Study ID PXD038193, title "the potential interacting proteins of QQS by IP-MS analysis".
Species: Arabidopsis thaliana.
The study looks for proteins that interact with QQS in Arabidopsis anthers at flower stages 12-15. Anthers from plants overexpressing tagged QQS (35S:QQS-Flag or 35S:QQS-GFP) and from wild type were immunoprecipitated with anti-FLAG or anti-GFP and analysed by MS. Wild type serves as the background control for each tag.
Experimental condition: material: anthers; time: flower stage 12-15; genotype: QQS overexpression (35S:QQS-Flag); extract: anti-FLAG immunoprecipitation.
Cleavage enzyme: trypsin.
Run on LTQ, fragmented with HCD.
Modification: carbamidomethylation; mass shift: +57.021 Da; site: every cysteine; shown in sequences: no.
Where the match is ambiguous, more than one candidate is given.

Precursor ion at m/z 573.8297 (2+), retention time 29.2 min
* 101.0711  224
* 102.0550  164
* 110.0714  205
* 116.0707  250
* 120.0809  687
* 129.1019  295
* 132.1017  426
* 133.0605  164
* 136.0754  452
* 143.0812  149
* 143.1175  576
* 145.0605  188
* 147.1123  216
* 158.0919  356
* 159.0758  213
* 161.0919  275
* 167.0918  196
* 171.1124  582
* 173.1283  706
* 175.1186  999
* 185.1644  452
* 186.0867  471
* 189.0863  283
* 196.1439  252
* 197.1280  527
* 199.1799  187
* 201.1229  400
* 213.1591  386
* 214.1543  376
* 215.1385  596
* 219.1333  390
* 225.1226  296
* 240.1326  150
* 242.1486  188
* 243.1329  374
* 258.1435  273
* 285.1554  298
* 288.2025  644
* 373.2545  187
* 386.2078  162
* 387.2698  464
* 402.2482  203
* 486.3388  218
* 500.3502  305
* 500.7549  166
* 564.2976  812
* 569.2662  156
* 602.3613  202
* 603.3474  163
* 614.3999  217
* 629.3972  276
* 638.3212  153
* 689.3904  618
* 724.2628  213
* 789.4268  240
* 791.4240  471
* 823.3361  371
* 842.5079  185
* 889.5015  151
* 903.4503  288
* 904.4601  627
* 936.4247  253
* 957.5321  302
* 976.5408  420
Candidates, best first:
1) VASSLSSIGIGR [0.75]
2) VASSLSSLGIGR [0.25]
The I/L forms fit the peaks equally well.
Precursor neutral mass: 1145.645 Da
Fragment annotation, assuming the first:
a2: 143.12
y1-NH3: 158.09
b2: 171.11
y1: 175.12
b3-H2O: 240.13
b3: 258.14
y4: 402.25
y6: 602.36
y7: 689.39
y9: 889.50
y10: 976.54
Probable co-eluting peptide: QLDCELVIR/2 at m/z 573.30, with b2 242.15, y2 288.20, y3 387.27, y5 629.40, y6 789.43, y7 904.46